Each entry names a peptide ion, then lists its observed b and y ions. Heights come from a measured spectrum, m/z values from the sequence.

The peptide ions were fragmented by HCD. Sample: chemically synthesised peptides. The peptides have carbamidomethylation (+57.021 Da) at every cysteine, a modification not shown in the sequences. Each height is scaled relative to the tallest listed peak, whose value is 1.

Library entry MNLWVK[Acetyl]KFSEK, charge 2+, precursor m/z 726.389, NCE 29
147.113(0.160) "y1+"
246.091(1.000) "b2+"
276.155(0.070) "y2+"
359.175(0.580) "b3+"
363.187(0.180) "y3+"
454.266(0.030) "y7++"
510.256(0.250) "y4+"
545.254(0.170) "b4+"
547.306(0.300) "y8++"
603.848(0.600) "y9++"
638.351(0.320) "y5+"
644.323(0.140) "b5+"
660.869(0.360) "y10++"
808.456(0.670) "y6+"
814.428(0.070) "b6+"
907.525(0.880) "y7+"
942.523(0.030) "b7+"
1089.591(0.090) "b8+"
1093.604(0.930) "y8+"
1176.623(0.050) "b9+"
1206.688(0.300) "y9+"
1305.666(0.050) "b10+"
1320.731(0.070) "y10+"

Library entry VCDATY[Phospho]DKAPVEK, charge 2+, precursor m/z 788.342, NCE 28
147.113(0.160) "y1+"
260.106(0.460) "b2+"
276.155(0.250) "y2+"
375.133(0.480) "b3+"
375.224(0.020) "y3+"
446.170(0.160) "b4+"
472.277(0.670) "y4+"
543.314(0.270) "y5+"
547.218(0.060) "b5+"
565.760(0.090) "y9++"
601.279(0.270) "y10++"
658.792(0.420) "y11++"
671.409(0.180) "y6+"
715.289(0.030) "b12++"
738.807(1.000) "y12++"
786.436(0.240) "y7+"
790.248(0.070) "b6+"
905.275(0.090) "b7+"
1029.465(0.350) "y8+"
1033.370(0.080) "b8+"
1104.407(0.320) "b9+"
1130.513(0.600) "y9+"
1201.550(0.480) "y10+"
1300.528(0.180) "b11+"
1316.577(0.740) "y11+"
1429.571(0.120) "b12+"

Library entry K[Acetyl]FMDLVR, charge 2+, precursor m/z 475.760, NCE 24
175.119(0.070) "y1+"
274.187(0.060) "y2+"
318.181(0.280) "b2+"
387.271(0.100) "y3+"
449.222(0.080) "b3+"
502.298(0.220) "y4+"
564.249(0.050) "b4+"
633.339(1.000) "y5+"
776.401(0.010) "b6+"
780.407(0.360) "y6+"

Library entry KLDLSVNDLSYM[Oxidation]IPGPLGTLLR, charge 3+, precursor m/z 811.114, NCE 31
175.119(0.050) "y1+"
288.203(0.010) "y2+"
357.213(0.010) "b3+"
385.250(0.110) "y7++"
401.287(0.010) "y3+"
413.761(0.020) "y8++"
443.237(0.010) "b8++"
462.287(0.300) "y9++"
470.297(0.020) "b4+"
502.335(0.010) "y4+"
518.829(0.030) "y10++"
543.295(0.030) "b10++"
557.329(0.010) "b5+"
559.356(0.080) "y5+"
656.398(0.020) "b6+"
672.440(0.020) "y6+"
698.345(0.030) "b12++"
769.493(0.080) "y7+"
826.515(0.110) "y8+"
885.468(0.060) "b8+"
923.567(1.000) "y9+"
998.552(0.040) "b9+"
1036.651(0.070) "y10+"
1085.584(0.080) "b10+"
1183.687(0.020) "y11+"
1248.647(0.060) "b11+"
1395.682(0.050) "b12+"
1508.766(0.040) "b13+"

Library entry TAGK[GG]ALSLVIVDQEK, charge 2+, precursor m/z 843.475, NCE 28
147.113(0.090) "y1+"
173.092(0.120) "b2+"
276.155(0.040) "y2+"
404.214(0.080) "y3+"
472.251(0.300) "b4+"
519.241(0.250) "y4+"
543.289(0.330) "b5+"
618.309(0.360) "y5+"
656.373(0.380) "b6+"
728.922(0.190) "y12++"
731.393(0.450) "y6+"
743.405(0.070) "b7+"
757.433(0.440) "y13++"
792.951(0.090) "y14++"
830.462(0.400) "y7+"
856.489(0.120) "b8+"
943.546(0.220) "y8+"
955.557(0.190) "b9+"
1030.578(0.880) "y9+"
1068.641(0.150) "b10+"
1143.662(0.740) "y10+"
1167.710(0.090) "b11+"
1214.699(1.000) "y11+"

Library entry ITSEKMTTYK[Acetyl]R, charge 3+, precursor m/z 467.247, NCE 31
175.119(0.120) "y1+"
215.139(0.200) "b2+"
345.224(0.100) "y2+"
485.263(0.400) "y7++"
508.288(0.260) "y3+"
549.784(0.090) "y8++"
593.300(0.390) "y9++"
609.336(0.340) "y4+"
613.310(0.040) "b10++"
643.824(0.810) "y10++"
710.383(0.890) "y5+"
841.424(1.000) "y6+"
969.519(0.230) "y7+"
1098.561(0.050) "y8+"

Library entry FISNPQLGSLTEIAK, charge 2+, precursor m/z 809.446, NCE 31
147.113(0.060) "y1+"
218.150(0.140) "y2+"
261.160(0.430) "b2+"
331.234(0.110) "y3+"
348.192(0.120) "b3+"
460.277(0.080) "y4+"
462.235(0.060) "b4+"
559.287(0.050) "b5+"
561.324(0.140) "y5+"
578.832(0.610) "y11++"
635.854(0.040) "y12++"
674.408(0.070) "y6+"
679.370(0.020) "y13++"
687.346(0.020) "b6+"
761.440(0.120) "y7+"
800.430(0.060) "b7+"
818.462(0.700) "y8+"
931.546(0.420) "y9+"
1059.604(0.110) "y10+"
1156.657(1.000) "y11+"
1270.700(0.070) "y12+"
1357.732(0.280) "y13+"

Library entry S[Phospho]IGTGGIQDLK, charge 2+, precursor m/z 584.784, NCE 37
147.113(0.630) "y1+"
260.197(0.690) "y2+"
281.090(0.060) "b2+"
375.224(0.300) "y3+"
503.282(0.330) "y4+"
616.366(0.080) "y5+"
673.388(0.270) "y6+"
730.409(0.680) "y7+"
831.457(0.550) "y8+"
888.479(1.000) "y9+"
1001.563(0.040) "y10+"

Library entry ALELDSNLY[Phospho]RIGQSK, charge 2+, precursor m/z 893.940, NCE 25
147.113(0.070) "y1+"
185.128(0.340) "b2+"
234.145(0.300) "y2+"
314.171(0.610) "b3+"
419.225(0.460) "y4+"
427.255(0.070) "b4+"
542.282(0.250) "b5+"
623.303(0.670) "y10++"
629.314(0.070) "b6+"
680.816(0.420) "y11++"
688.410(0.090) "y6+"
737.359(1.000) "y12++"
801.880(0.650) "y13++"
856.441(0.130) "b8+"
931.440(0.380) "y7+"
1044.524(0.250) "y8+"
1158.567(0.100) "y9+"
1245.599(0.490) "y10+"
1360.626(0.380) "y11+"
1368.656(0.260) "b11+"
1425.677(0.100) "b12+"
1473.710(0.120) "y12+"
1553.736(0.140) "b13+"

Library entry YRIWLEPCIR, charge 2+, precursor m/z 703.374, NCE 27
175.119(0.380) "y1+"
288.203(0.080) "y2+"
320.172(0.240) "b2+"
545.286(0.970) "y4+"
616.318(0.070) "b9++"
674.329(0.170) "y5+"
732.419(0.140) "b5+"
787.413(0.250) "y6+"
861.462(1.000) "b6+"
973.492(0.320) "y7+"
1086.576(0.510) "y8+"
1118.545(0.150) "b8+"
1231.629(0.190) "b9+"